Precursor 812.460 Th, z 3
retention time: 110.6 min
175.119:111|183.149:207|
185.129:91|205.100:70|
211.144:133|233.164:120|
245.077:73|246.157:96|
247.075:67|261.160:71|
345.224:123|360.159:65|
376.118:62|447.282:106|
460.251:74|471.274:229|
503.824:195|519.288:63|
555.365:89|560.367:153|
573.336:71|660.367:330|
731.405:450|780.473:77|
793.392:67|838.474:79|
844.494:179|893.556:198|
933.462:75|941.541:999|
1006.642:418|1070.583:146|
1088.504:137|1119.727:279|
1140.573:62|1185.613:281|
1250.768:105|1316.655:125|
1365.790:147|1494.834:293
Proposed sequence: ALLTRPQLLLMDEPLASLDVAR (confidence 0.99)
Modifications: none
Elemental formula: C108H187N29O32S
Explained intensity: 89%
Backbone bonds with an ion: 17 of 21
Protein: Molybdenum ABC transporter ATP-binding protein (modC, A0ABX6EJU6)
Residues: 158-179
Observed mass: 2434.358 Da
Residues the ladder does not order: A1-L2, L3-R5, P6-Q7
Fragment matches: y9 = 941.541 | y7 = 731.405 | b9 = 1006.642 | y6 = 660.367 | b13 = 1494.834 | y11 = 1185.613 | b10 = 1119.727 | y9(2+) = 471.274 | int. PL-28 = 183.149 | b8 = 893.556 | b9(2+) = 503.824 | y8 = 844.494 | b10(2+) = 560.367 | b12 = 1365.790 | y10 = 1070.583 | int. PL = 211.144 | y12 = 1316.655 | y3 = 345.224 | y1 = 175.119 | b8(2+) = 447.282 | b11 = 1250.768 | y2 = 246.157 | b2 = 185.129 | b5 = 555.365 | b7 = 780.473 | y4 = 460.251 | int. DE = 245.077 | y5 = 573.336 | int. MD = 247.075 | int. LMD = 360.159 | int. MDE = 376.118

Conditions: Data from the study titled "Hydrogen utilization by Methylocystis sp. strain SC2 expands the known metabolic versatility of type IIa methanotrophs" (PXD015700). The specimen is from Methylocystis hydrogenophila. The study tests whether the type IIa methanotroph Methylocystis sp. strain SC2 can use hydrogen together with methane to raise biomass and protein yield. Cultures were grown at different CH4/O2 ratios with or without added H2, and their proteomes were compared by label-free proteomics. The proteins underwent trypsin digestion. Acquisition instrument: Q Exactive.